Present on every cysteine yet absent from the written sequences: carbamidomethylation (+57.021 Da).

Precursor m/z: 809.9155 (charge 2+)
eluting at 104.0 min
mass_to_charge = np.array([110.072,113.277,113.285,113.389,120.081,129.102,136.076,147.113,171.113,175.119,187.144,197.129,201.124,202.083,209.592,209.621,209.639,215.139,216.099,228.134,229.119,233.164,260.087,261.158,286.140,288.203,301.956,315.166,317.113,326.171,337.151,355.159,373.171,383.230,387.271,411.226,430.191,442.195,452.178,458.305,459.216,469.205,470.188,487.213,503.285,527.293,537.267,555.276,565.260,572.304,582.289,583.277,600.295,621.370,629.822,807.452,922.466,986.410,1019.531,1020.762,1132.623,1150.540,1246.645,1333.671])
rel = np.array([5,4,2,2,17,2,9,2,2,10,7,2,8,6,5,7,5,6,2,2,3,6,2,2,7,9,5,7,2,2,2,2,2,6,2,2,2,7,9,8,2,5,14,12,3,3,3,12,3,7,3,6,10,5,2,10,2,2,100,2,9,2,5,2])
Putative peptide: LGDSNLPDWYAVLR
Estimated confidence: 0.99
Elemental formula: C74H111N19O22 | Error: +0.8 ppm | Intensity explained: 64% | Cleavages seen: 12 of 13
Ions assigned: imm(Y) at 136.076, b2 at 171.113, y1 at 175.119, int(SN) at 202.083, int(NL) at 228.134, int(GDS) at 260.087, b3 at 286.140, y2 at 288.203, int(SNL) at 315.166, int(LPD) at 326.171, b4-H2O at 355.159, b4 at 373.171, y3 at 387.271, int(DSNL) at 430.191, y4 at 458.305, a5 at 459.216, b5-H2O at 469.205, b5-NH3 at 470.188, b5 at 487.213, a6 at 572.304, b6-H2O at 582.289, b6-NH3 at 583.277, b6 at 600.295, y5 at 621.370, y6 at 807.452, y7 at 922.466, y8 at 1019.531, y9 at 1132.623, y10 at 1246.645, y11 at 1333.671

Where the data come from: The sample comes from Arabidopsis thaliana. Experimental condition: strain: Columbia-0; genotype: wild type. The protein sample was treated with trypsin for digestion. Note that the data were acquired on Q Exactive HF with HCD fragmentation.